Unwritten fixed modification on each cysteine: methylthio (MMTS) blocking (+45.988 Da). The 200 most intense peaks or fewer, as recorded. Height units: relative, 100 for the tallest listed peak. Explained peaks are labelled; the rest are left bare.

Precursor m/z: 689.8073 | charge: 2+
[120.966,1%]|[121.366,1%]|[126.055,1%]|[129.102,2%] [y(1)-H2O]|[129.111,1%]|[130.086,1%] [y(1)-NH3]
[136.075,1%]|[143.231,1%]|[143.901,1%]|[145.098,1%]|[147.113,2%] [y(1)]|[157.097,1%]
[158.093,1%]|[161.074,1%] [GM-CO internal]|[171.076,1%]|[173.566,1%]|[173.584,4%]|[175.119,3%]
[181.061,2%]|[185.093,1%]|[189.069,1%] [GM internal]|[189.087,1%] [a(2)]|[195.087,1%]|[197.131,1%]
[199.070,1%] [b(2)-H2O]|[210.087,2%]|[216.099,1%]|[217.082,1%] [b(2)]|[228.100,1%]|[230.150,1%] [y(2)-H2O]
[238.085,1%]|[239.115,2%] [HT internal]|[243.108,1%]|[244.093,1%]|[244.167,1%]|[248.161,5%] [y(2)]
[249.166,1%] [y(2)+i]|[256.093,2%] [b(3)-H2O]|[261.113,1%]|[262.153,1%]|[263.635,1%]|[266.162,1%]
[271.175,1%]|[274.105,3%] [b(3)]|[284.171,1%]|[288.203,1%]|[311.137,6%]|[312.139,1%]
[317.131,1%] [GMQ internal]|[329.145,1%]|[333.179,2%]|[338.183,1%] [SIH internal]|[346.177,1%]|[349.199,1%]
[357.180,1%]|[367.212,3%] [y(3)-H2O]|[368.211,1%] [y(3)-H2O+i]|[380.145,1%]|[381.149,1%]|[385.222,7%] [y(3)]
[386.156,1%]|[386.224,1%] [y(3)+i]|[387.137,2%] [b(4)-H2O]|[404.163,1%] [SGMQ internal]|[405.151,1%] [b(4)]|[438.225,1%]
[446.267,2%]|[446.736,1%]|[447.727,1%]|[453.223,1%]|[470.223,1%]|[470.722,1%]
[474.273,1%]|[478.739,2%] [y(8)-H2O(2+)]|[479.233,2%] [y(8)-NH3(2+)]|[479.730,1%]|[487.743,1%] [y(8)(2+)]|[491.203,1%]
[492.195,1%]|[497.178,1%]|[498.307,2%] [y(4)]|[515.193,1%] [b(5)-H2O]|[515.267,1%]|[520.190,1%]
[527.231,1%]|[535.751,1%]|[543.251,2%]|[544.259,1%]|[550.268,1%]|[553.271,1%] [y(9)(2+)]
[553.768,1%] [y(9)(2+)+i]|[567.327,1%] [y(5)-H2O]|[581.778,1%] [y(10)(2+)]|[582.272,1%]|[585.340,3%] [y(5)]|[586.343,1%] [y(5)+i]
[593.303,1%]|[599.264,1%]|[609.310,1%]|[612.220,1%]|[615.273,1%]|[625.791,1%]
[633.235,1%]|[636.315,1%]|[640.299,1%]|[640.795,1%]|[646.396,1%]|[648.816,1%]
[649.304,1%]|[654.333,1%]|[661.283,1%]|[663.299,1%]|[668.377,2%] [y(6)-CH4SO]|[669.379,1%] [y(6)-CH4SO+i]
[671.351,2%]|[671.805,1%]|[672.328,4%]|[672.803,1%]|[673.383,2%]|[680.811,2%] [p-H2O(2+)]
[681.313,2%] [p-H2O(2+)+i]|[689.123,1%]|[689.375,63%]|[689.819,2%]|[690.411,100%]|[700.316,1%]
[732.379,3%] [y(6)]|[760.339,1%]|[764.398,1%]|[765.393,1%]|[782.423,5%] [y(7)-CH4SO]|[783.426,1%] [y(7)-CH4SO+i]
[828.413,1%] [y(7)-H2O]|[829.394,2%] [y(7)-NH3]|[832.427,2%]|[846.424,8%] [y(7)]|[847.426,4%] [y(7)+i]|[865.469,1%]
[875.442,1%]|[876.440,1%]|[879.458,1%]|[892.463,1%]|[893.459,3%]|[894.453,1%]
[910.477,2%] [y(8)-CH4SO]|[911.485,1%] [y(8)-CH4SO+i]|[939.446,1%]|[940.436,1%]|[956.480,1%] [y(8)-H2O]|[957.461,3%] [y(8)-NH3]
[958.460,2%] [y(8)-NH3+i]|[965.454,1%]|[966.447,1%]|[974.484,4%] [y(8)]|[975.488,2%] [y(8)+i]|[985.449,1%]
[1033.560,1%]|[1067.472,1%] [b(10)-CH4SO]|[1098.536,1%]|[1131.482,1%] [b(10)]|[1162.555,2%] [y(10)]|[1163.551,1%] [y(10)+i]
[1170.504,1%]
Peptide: ESGMQNM[Oxidation]SIHTK
Certainty: 0.99
Modified residues: oxidation on M7
Error: -1.2 ppm
Backbone bonds with an ion: 10 of 11
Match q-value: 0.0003
Protein: Keratin, type II cytoskeletal 8 (Krt8, P11679)
Residues: 409-420
Neutral mass: 1377.600 Da
Peptide ends: one end was not made by the enzyme

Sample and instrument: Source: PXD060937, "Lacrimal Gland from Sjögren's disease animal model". The specimen is from Mus musculus. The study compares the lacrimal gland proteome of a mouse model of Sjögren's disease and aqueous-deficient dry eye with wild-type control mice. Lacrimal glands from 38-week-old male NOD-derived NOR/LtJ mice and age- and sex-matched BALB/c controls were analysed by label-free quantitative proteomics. The proteins underwent trypsin digestion. The peptide ions were fragmented by HCD; the mass spectrometer was Orbitrap Fusion ETD.